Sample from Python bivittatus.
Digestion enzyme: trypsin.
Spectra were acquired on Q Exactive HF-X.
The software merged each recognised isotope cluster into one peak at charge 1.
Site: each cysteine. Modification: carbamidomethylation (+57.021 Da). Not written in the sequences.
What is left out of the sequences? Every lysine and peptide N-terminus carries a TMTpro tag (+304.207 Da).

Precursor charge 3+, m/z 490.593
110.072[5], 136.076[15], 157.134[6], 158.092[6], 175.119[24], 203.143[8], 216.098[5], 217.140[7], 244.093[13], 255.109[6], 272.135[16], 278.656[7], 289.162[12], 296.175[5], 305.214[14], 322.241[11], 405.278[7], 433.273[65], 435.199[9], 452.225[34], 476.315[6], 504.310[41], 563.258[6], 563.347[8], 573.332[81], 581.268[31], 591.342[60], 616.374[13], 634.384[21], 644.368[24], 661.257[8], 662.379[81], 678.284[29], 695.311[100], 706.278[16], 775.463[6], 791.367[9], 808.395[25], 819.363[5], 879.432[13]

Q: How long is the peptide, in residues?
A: Residues: 10.

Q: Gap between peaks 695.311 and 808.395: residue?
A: Observed difference: 113.084. Matching residue: leucine or isoleucine (L/I). Residue mass: 113.084.

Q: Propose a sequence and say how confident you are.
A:
* QASAINEYNR - 99%

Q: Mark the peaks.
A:
  136.076 imm. Y
  158.092 y1-NH3
  175.119 y1
  216.098 NE-CO internal
  244.093 NE internal
  272.135 y2-NH3
  289.162 y2
  305.214 cleaved tag
  405.278 a1
  433.273 b1
  435.199 y3-NH3
  452.225 y3
  476.315 a2
  504.310 b2
  563.258 y4-H2O
  563.347 a3
  573.332 b3-H2O
  581.268 y4
  591.342 b3
  634.384 a4
  644.368 b4-H2O
  662.379 b4
  678.284 y5-NH3
  695.311 y5
  775.463 b5
  791.367 y6-NH3
  808.395 y6
  879.432 y7

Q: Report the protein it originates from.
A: Laminin subunit gamma-1 (LAMC1, A0A9F2N4C2), residues 1554 to 1563.

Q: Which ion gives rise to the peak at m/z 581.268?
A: Assignment for m/z 581.268: y4, i.e. the last 4 residues (EYNR), charge 1+.

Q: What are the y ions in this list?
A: y1, y2, y3, y4, y5, y6 and y7.